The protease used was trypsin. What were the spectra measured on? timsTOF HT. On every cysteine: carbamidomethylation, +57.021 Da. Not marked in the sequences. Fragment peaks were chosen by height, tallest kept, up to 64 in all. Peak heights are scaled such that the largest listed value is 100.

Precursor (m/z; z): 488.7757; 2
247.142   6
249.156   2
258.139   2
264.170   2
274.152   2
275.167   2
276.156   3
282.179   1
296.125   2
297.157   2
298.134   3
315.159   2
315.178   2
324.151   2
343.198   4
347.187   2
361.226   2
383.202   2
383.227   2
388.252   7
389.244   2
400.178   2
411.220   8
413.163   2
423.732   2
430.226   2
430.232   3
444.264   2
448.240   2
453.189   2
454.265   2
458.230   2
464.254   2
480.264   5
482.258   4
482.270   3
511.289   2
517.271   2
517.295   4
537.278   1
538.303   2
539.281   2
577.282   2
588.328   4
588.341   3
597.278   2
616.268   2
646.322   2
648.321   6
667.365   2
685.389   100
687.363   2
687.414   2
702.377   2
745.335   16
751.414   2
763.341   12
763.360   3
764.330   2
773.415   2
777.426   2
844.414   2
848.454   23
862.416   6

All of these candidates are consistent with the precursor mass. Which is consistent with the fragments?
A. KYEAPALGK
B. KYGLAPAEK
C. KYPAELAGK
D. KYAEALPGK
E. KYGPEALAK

The answer is C, KYPAELAGK. Matched b and y ion counts: 5 for A, 5 for B, 9 for C, 4 for D and 4 for E.

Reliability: 0.99
Peak identities: 258.139 y3-NH3 | 264.170 a2 | 274.152 b2-H2O | 275.167 y3 | 343.198 y7++ | 361.226 a3 | 388.252 y4 | 411.220 int. PAEL | 480.264 precursor-NH3++ | 482.258 int. PAELA | 517.295 y5 | 539.281 int. PAELAG | 588.341 y6 | 667.365 y7-H2O | 685.389 y7 | 702.377 b6 | 773.415 b7 | 848.454 y8